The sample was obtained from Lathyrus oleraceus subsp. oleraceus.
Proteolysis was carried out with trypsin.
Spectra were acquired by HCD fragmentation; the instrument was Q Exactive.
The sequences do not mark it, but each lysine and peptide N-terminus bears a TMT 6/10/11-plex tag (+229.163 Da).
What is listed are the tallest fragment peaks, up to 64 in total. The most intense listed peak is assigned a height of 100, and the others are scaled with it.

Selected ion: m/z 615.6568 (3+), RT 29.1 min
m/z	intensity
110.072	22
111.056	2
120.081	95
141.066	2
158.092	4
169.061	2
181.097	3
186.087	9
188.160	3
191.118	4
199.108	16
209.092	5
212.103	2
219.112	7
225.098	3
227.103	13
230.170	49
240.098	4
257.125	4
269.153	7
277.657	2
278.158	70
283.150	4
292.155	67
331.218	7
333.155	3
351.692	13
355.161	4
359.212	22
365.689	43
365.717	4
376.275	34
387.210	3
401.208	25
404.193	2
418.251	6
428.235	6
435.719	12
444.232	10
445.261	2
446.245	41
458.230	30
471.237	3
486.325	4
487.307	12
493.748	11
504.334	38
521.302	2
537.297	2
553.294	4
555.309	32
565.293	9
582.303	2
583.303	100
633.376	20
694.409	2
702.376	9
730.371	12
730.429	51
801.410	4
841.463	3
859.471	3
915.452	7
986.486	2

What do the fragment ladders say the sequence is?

Precursor record: m/z 615.6568 | charge 3+ | neutral mass 1843.949 Da.

y-ion ladder, read starting at the C-terminus, from H2O plus a proton (19.018):
y1 376.275: +357.257 = K(+229.16)
y2 504.334: +128.059 = Q
y3 633.376: +129.042 = E
y4 730.429: +97.053 = P
y5 859.471: +129.042 = E
What is left from the last y ion to MH+: 985.48 = an unresolved gap

We read the b series from the N-terminus, starting from a proton (1.007):
b1 359.212: +358.205 = a mass that would fit E, after taking off the terminal +229.16
b2 446.245: +87.033 = S
b3 583.303: +137.058 = H
b4 730.371: +147.068 = F
b5 801.410: +71.039 = A
b6 915.452: +114.042 = N
b7 986.486: +71.034 = A

What the steps support is [358.205 Da]SHFANAEPEQK; they leave the rest open.

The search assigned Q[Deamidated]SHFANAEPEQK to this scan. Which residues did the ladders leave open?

358.205 Da is [TMT6plex]-Q[Deamidated], whose residues add up to 358.206.
The whole peptide comes to 1843.947 Da, against 1843.949 measured.

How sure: 0.99
Identified fragments: 110.07 is imm(H) | 120.08 is imm(F) | 158.09 is int AN-CO | 186.09 is int AN | 191.12 is int FA-CO | 199.11 is int EP-CO | 209.09 is int EP-H2O | 219.11 is int FA | 225.10 is int SH | 227.10 is int EP | 230.17 is whole tag | 257.13 is int ANA | 283.15 is b3-H2O++ | 292.16 is b3++ | 331.22 is a1+ | 333.16 is int FAN | 355.16 is int PEQ | 359.21 is b1+ | 365.69 is b4++ | 365.72 is y4++ | 376.28 is y1+ | 401.21 is b5++ | 404.19 is int FANA | 418.25 is a2+ | 428.24 is b2-H2O+ | 446.25 is b2+ | 458.23 is b6++ | 486.33 is y2-H2O+ | 487.31 is y2-NH3+ | 493.75 is b7++ | 504.33 is y2+ | 555.31 is a3+ | 565.29 is b3-H2O+ | 583.30 is b3+ | 633.38 is y3+ | 702.38 is a4+ | 730.37 is b4+ | 730.43 is y4+ | 801.41 is b5+ | 841.46 is y5-H2O+ | 859.47 is y5+ | 915.45 is b6+ | 986.49 is b7+